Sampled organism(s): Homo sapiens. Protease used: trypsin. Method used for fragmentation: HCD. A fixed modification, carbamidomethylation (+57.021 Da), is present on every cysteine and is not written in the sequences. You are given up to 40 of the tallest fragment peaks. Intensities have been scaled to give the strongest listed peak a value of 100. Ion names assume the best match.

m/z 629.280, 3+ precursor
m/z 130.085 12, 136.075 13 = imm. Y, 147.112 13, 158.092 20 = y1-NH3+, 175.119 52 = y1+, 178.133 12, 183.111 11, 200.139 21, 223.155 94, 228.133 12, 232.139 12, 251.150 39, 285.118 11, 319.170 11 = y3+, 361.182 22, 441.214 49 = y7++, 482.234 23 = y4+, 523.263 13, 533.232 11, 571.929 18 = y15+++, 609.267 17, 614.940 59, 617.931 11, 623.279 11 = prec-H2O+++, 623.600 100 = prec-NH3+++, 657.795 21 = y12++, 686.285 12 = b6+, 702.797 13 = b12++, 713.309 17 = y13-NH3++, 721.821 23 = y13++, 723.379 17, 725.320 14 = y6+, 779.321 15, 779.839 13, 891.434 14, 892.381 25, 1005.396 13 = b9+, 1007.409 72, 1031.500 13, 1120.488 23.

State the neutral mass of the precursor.
1884.818 Da, which is the difference m/z − 1.00728 multiplied by 3.

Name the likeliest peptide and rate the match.
[Carbamyl]-ERDQGGFGDRNEYGSR 0.99